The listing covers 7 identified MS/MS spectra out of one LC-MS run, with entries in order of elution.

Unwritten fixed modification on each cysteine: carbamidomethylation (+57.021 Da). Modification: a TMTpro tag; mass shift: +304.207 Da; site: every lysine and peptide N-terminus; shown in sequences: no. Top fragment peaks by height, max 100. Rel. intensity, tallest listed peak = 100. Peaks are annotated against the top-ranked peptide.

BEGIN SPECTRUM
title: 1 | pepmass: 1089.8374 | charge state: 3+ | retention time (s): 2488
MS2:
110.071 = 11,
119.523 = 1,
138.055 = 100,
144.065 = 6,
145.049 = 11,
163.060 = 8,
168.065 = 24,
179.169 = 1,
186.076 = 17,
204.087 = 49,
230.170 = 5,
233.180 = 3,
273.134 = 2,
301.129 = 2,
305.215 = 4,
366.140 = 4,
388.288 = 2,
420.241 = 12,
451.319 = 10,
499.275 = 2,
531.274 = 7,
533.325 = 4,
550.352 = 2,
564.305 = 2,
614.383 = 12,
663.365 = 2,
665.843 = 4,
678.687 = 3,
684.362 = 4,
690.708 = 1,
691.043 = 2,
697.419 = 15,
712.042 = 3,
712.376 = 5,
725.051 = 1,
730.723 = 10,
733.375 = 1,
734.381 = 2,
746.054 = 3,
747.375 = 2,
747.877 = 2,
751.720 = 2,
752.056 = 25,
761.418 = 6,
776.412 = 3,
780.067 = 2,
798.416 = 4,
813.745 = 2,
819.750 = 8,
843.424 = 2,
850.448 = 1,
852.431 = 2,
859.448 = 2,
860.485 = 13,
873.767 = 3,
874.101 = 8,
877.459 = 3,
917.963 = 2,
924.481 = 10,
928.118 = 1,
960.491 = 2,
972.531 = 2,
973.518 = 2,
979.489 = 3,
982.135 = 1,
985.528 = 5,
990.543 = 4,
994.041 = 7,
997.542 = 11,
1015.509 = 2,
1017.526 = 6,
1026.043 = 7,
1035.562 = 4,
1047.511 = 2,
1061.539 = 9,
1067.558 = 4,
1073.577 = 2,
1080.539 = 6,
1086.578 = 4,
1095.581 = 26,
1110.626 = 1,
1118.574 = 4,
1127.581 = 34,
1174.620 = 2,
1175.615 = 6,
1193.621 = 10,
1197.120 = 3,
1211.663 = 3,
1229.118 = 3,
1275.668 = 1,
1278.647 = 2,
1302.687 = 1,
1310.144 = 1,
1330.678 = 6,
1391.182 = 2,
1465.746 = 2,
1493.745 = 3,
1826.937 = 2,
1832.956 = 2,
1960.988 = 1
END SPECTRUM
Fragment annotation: 451.32 (y1), 614.38 (y2), 761.42 (y3), 924.48 (y4), 1061.54 (y5), 531.27 (y5++), 1174.62 (y6), 1275.67 (y7), 420.24 (b1), 533.33 (b2), 776.41 (b4), 877.46 (b5), 990.54 (b6), 564.31 (b7++), 697.42 (y3-CH4SO), 860.49 (y4-CH4SO), 997.54 (y5-CH4SO), 499.28 (y5-CH4SO++), 1110.63 (y6-CH4SO), 859.45 (b5-H2O), 972.53 (b6-H2O), 973.52 (b6-NH3), 138.06 (HexNAc fragment), 144.07 (HexNAc fragment), 168.07 (HexNAc-2H2O), 186.08 (HexNAc-H2O), 204.09 (HexNAc), 366.14 (HexHexNAc), 684.36 (Y0+++), 752.06 (Y1+++), 819.75 (Y2+++), 873.77 (Y3+++), 1026.04 (Y0++), 1229.12 (Y2++), 1310.14 (Y3++), 1391.18 (Y4++), 273.13 (internal HY-CO), 301.13 (internal HY), 110.07 (imm(H)), 305.22 (whole tag), 874.10 (Y3+++ isotope)
Matches:
1. DLN[Glycan:HexNAc2Hex5]ETIHYM[Oxidation]YK: 90%
Calculated monoisotopic mass: 3266.4919 Da
Error: -0.5 ppm
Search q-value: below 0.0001
Protein: Legumain (LGMN, Q99538)
Taxon: Homo sapiens

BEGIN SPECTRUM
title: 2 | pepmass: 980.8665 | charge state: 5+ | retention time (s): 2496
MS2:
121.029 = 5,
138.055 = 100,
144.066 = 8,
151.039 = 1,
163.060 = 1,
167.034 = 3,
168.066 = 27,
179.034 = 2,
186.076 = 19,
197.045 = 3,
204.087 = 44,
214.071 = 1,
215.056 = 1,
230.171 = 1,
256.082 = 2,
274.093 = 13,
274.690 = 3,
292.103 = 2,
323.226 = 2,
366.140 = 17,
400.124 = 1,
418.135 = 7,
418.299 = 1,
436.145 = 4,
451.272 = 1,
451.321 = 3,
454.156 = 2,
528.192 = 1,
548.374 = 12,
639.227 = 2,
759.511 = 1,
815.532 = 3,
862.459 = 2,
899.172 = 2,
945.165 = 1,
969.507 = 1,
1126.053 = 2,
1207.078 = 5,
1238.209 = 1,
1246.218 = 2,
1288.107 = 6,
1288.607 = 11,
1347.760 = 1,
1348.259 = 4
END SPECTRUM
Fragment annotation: 451.32 (y1), 548.37 (y2), 274.69 (y2++), 815.53 (y5), 418.30 (b1), 451.27 (b5-H2O++), 138.06 (HexNAc fragment), 144.07 (HexNAc fragment), 168.07 (HexNAc-2H2O), 186.08 (HexNAc-H2O), 204.09 (HexNAc), 274.09 (NeuAc-H2O), 292.10 (NeuAc), 366.14 (HexHexNAc), 528.19 (Hex2HexNAc), 1246.22 (Y0++), 1347.76 (Y1++), 1348.26 (Y1++ isotope)
Matches:
1. LHINHNN[Glycan:HexNAc5Hex5NeuAc2]LTESVGPLPK as its M+1 isotope: 90%
Calculated monoisotopic mass: 4898.2722 Da
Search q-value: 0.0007
Protein: Lumican (LUM, P51884)
Taxon: Homo sapiens

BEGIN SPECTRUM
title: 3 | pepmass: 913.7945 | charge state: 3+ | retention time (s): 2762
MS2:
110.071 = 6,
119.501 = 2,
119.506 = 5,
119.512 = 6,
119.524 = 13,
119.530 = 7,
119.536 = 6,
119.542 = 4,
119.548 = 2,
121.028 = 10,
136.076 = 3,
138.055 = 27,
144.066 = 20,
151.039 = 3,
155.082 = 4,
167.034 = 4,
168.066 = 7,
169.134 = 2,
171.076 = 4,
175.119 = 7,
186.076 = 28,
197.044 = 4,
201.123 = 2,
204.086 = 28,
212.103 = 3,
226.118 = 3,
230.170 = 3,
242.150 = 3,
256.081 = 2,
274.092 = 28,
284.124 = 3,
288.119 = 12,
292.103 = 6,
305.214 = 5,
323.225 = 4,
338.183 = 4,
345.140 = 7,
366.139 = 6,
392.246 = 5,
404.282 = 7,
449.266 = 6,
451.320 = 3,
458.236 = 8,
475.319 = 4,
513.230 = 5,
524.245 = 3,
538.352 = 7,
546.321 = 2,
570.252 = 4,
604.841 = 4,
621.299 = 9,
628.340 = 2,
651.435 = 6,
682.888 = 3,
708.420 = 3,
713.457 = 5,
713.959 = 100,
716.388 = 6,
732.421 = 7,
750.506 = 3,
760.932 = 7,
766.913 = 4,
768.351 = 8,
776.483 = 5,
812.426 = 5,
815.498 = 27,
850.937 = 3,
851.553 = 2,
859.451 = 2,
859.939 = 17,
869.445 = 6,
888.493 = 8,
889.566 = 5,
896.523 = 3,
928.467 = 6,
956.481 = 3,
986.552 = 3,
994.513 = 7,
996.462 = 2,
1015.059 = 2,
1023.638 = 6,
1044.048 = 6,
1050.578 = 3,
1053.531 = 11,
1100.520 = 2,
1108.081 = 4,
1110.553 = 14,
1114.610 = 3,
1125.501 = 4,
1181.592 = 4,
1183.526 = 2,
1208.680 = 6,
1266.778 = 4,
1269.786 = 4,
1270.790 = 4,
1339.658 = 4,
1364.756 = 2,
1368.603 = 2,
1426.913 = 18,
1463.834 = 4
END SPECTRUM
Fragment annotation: 451.32 (y1), 538.35 (y2), 651.44 (y3), 750.51 (y4), 851.55 (y5), 1023.64 (y7), 404.28 (b1), 475.32 (b2), 776.48 (b5), 889.57 (b6), 138.06 (HexNAc fragment), 144.07 (HexNAc fragment), 168.07 (HexNAc-2H2O), 186.08 (HexNAc-H2O), 204.09 (HexNAc), 274.09 (NeuAc-H2O), 292.10 (NeuAc), 366.14 (HexHexNAc), 713.96 (Y0++), 815.50 (Y1++), 1426.91 (Y0), 201.12 (internal TV), 305.21 (whole tag)
Matches:
1. VATTVISK, carrying O-linked sugar of composition HexNAc2Hex2NeuAc2 (+1312.455 Da) at an undetermined site: 90%

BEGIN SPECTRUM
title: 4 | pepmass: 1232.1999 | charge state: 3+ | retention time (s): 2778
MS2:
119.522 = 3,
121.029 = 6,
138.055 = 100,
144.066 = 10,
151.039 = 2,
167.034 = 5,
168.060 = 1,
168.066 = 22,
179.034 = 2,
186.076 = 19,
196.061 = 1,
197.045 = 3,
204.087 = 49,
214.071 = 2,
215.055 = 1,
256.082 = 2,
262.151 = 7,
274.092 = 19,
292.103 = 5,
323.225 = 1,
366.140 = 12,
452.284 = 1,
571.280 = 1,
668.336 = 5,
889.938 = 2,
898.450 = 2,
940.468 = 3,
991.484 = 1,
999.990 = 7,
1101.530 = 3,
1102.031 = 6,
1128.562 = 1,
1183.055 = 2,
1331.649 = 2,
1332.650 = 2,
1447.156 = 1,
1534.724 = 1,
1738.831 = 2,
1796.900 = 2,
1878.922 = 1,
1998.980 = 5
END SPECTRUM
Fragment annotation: 262.15 (y2), 571.28 (y5), 668.34 (y6), 1101.53 (y10), 452.28 (b1), 1128.56 (b7), 1534.72 (b11), 138.06 (HexNAc fragment), 144.07 (HexNAc fragment), 168.07 (HexNAc-2H2O), 186.08 (HexNAc-H2O), 204.09 (HexNAc), 366.14 (HexHexNAc), 898.45 (Y0++), 999.99 (Y1++), 1998.98 (Y1)
Matches:
1. FENQTGFPPPDSR carrying about 1899 Da of N-glycan of unsettled composition: 90%

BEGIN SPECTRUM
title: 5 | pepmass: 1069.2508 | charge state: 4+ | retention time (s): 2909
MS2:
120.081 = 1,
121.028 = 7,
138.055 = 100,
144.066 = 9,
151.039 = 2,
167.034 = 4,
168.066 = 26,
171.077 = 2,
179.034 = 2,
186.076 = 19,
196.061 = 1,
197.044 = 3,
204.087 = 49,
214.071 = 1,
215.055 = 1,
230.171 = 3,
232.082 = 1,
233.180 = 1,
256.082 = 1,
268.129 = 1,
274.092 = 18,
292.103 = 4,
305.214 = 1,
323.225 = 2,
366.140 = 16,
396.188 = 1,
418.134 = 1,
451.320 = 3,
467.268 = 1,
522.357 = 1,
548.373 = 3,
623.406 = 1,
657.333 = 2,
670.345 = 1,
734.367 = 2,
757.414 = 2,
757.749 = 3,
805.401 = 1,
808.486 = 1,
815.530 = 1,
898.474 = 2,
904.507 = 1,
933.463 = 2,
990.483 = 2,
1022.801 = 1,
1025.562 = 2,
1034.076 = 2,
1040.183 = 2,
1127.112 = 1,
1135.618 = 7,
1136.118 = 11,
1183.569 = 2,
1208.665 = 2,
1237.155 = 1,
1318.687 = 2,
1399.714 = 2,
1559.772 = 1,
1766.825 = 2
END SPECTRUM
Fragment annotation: 451.32 (y1), 522.36 (y2), 623.41 (y3), 808.49 (y5), 138.06 (HexNAc fragment), 144.07 (HexNAc fragment), 168.07 (HexNAc-2H2O), 186.08 (HexNAc-H2O), 204.09 (HexNAc), 274.09 (NeuAc-H2O), 292.10 (NeuAc), 366.14 (HexHexNAc), 757.41 (Y1+++), 1034.08 (Y0++), 1135.62 (Y1++), 1208.67 (Y1+Fuc++), 1237.16 (Y2++), 120.08 (imm(F)), 305.21 (whole tag), 757.75 (Y1+++ isotope), 1136.12 (Y1++ isotope)
Matches:
1. NLFLNHSENATAK, glycosylated (about 2206 Da of glycan, composition uncertain), taking the precursor as the M+1 isotope peak: 90%

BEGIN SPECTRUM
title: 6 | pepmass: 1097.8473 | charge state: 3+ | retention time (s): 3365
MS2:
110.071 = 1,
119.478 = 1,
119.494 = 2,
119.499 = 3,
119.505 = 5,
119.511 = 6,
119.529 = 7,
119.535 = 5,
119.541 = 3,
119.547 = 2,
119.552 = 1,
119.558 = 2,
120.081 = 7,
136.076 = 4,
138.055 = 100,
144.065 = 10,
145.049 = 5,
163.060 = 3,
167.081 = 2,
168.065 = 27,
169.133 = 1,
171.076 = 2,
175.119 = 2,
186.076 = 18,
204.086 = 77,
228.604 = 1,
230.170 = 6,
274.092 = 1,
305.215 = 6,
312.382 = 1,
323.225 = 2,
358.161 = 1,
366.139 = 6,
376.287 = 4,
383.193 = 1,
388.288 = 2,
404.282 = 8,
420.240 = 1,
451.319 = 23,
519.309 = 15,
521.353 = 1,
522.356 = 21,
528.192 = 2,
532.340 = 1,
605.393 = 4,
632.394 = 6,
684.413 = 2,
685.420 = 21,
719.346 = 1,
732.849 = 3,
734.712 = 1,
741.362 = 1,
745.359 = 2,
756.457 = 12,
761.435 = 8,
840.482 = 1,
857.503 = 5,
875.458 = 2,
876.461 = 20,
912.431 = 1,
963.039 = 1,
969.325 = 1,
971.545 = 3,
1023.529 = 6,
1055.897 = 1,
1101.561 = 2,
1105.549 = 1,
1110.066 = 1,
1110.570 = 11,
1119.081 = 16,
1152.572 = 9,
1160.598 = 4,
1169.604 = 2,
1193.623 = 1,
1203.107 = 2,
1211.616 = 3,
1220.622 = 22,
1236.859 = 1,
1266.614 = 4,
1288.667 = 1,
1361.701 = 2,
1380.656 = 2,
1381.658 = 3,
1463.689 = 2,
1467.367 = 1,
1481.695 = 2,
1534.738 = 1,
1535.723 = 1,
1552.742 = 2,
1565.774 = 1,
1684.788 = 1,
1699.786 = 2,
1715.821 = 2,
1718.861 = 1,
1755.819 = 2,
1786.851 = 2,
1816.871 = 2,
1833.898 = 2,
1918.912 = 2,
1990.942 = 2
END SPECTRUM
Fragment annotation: 451.32 (y1), 522.36 (y2), 685.42 (y3), 756.46 (y4), 857.50 (y5), 971.55 (y6), 1361.70 (y9), 1718.86 (y12), 404.28 (b1), 519.31 (b2), 632.39 (b3), 761.44 (b4), 876.46 (b5), 1023.53 (b6), 1152.57 (b7), 1266.61 (b8), 1380.66 (b9), 1481.70 (b10), 1552.74 (b11), 1715.82 (b12), 1786.85 (b13), 840.48 (y5-NH3), 1463.69 (b10-H2O), 1534.74 (b11-H2O), 1535.72 (b11-NH3), 376.29 (a1), 138.06 (HexNAc fragment), 144.07 (HexNAc fragment), 168.07 (HexNAc-2H2O), 186.08 (HexNAc-H2O), 204.09 (HexNAc), 366.14 (HexHexNAc), 528.19 (Hex2HexNAc), 1119.08 (Y0++), 1220.62 (Y1++), 358.16 (internal DLE), 120.08 (imm(F)), 136.08 (imm(Y)), 305.22 (whole tag), 1381.66 (b9 isotope)
Matches:
1. VDLEDFEN[Glycan:HexNAc2Hex4]NTAYAK: 90%
Calculated monoisotopic mass: 3290.5209 Da
Error: -0.3 ppm
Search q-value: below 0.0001
Protein: Microfibril-associated glycoprotein 4 (MFAP4, P55083)
Taxon: Homo sapiens

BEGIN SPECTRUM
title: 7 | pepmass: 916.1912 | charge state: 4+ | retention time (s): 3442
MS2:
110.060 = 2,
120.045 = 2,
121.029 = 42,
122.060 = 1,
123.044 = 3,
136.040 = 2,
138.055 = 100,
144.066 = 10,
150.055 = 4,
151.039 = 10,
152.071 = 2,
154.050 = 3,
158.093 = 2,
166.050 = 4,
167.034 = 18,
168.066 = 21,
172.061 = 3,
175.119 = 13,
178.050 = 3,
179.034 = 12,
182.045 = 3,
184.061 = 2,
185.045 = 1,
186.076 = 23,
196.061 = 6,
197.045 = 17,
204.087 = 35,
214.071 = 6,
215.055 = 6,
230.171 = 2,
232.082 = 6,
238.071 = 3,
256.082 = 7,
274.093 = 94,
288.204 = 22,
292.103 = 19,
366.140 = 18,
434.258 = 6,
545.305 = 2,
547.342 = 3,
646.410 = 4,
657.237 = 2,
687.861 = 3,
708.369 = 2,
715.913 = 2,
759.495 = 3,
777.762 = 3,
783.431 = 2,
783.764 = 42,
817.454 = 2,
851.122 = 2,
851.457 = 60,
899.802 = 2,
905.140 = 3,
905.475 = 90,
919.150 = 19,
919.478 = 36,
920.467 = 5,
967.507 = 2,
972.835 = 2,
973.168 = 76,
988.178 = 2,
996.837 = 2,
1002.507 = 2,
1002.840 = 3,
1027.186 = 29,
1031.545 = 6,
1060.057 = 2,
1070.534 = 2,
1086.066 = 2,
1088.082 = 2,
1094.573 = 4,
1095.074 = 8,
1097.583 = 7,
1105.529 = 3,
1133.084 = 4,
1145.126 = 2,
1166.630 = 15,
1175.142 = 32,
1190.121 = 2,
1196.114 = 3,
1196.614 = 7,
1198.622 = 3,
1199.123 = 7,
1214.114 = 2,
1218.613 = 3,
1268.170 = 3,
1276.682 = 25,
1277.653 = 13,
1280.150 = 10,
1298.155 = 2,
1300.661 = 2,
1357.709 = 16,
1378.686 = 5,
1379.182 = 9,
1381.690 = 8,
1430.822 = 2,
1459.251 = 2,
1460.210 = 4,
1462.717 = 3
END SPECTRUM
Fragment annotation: 175.12 (y1), 288.20 (y2), 545.31 (y5), 708.37 (y6), 1105.53 (y10), 1218.61 (y11), 687.86 (y12++), 434.26 (b1), 547.34 (b2), 646.41 (b3), 759.50 (b4), 1430.82 (b10), 715.91 (b10++), 1031.55 (b16++), 1088.08 (b17++), 158.09 (y1-NH3), 138.06 (HexNAc fragment), 144.07 (HexNAc fragment), 168.07 (HexNAc-2H2O), 186.08 (HexNAc-H2O), 204.09 (HexNAc), 274.09 (NeuAc-H2O), 292.10 (NeuAc), 366.14 (HexHexNAc), 657.24 (HexHexNAcNeuAc), 783.76 (Y0+++), 851.46 (Y1+++), 1175.14 (Y0++), 1276.68 (Y1++)
Matches:
1. EIVIS[Glycan:O-HexNAc2Hex2NeuAc2]ERLGEPNYGAEIR: 90%
Calculated monoisotopic mass: 3660.7213 Da
Error: +3.9 ppm
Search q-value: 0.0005
Protein: Versican core protein (VCAN, P13611)
Taxon: Homo sapiens

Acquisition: The sample was obtained from Homo sapiens. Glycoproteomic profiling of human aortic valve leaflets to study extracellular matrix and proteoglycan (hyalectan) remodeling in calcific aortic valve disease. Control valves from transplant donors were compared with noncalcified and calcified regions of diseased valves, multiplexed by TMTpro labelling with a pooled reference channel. Protease: trypsin. MS2 spectra: HCD, acquired on Orbitrap Ascend.